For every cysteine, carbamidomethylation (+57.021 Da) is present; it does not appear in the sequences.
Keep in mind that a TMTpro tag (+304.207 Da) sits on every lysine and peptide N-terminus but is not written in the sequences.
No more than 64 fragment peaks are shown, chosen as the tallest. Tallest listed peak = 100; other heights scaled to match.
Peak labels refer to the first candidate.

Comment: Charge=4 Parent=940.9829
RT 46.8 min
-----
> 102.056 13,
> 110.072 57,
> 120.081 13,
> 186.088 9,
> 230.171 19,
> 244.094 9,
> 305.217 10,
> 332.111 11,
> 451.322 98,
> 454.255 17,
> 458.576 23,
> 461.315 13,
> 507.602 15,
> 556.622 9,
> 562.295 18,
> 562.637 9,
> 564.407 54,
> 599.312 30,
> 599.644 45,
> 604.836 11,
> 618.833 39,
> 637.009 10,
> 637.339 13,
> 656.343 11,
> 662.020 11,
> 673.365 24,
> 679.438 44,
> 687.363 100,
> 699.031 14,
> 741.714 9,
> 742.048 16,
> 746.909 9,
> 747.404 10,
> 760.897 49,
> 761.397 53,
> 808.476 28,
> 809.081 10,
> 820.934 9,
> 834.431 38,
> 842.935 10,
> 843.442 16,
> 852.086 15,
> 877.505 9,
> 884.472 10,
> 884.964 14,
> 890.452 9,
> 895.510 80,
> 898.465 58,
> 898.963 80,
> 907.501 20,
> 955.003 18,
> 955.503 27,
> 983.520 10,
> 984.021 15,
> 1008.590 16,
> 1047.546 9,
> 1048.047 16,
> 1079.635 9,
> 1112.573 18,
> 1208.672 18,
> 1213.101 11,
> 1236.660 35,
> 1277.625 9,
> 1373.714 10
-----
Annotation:
102.056: E immonium
110.072: H immonium
120.081: F immonium
186.088: internal-GQ
244.094: internal-NE
305.217: cleaved tag
332.111: internal-DES
451.322: y1
454.255: b5++
458.576: b9+++
461.315: b1
507.602: b10+++
556.622: b11+++
562.295: b7++
564.407: y2
599.312: b12+++
599.644: b12+++ iso1
604.836: y8++
618.833: b8++
637.009: b13+++
637.339: b13+++ iso1
679.438: y3
687.363: b9++
741.714: b16+++
742.048: b16+++ iso1
760.897: b10++
761.397: y11-NH3++
808.476: y4
834.431: b11++
877.505: y5-H2O
895.510: y5
898.465: b12++
898.963: b12++ iso1
907.501: b5
955.003: b13++
955.503: b13++ iso1
983.520: b14++
984.021: b14++ iso1
1008.590: y6
1047.546: b15++
1048.047: b15++ iso1
1079.635: y7
1208.672: y8
1236.660: b8
1373.714: b9
Call: RPYADESLHFFQIGQESNEEAISEDLK
P(correct): 0.99
Modifications: only the fixed ones
Elemental formula: C154[13C]14H256N38[15N]4O55
Precursor error: +3.9 ppm
Explained intensity: 84%
Cleavages seen: 20 of 26
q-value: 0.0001
Taxon: Mus musculus
Measured neutral mass: 3759.902 Da

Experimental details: The specimen is from Mus musculus. Recorded for this sample: material: medial prefrontal cortex. Protease used: trypsin. The instrument in this experiment was Orbitrap Fusion Lumos.